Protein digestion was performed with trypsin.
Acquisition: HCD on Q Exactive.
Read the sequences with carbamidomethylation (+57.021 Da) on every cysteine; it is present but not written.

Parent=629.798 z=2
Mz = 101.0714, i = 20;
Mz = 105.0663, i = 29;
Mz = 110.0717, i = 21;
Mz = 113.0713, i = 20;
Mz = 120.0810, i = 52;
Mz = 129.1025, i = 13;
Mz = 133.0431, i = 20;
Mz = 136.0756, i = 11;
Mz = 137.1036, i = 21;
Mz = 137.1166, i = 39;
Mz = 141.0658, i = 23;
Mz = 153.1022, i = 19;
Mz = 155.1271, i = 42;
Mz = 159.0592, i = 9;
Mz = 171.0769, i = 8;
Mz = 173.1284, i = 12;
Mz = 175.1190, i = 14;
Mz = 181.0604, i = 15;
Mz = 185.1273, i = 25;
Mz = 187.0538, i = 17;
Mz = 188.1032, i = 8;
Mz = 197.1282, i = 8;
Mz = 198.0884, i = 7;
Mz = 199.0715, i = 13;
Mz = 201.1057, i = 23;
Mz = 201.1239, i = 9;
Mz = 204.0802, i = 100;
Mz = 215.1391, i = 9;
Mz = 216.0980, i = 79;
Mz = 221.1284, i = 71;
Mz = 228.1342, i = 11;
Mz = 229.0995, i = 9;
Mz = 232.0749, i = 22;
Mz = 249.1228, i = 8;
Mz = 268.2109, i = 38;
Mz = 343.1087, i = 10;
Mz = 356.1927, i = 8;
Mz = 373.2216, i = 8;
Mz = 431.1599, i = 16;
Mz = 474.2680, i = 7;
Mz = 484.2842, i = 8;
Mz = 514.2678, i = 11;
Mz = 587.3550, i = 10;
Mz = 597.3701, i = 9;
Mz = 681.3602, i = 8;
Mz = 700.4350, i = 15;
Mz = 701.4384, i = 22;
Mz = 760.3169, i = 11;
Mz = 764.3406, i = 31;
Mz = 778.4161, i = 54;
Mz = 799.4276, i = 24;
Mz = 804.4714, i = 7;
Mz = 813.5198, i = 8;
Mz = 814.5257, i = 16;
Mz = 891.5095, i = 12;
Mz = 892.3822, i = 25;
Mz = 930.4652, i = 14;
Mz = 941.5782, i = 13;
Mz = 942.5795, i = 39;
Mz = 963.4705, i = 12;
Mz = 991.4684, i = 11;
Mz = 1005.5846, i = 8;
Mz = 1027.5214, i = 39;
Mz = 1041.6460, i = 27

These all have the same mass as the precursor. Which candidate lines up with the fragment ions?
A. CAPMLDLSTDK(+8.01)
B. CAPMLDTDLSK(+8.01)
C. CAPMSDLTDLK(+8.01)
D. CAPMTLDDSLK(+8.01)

C fits best. Matched b and y ions stand at 6 for A, 6 for B, 9 for C and 7 for D.

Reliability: very high, 99%
Peak assignments: 133.0431 = a1; 137.1166 = y1-H2O; 155.1271 = y1; 204.0802 = a2; 232.0749 = b2; 268.2109 = y2; 431.1599 = int(PMSD); 484.2842 = y4; 514.2678 = y9++; 597.3701 = y5; 799.4276 = y7; 930.4652 = y8; 1027.5214 = y9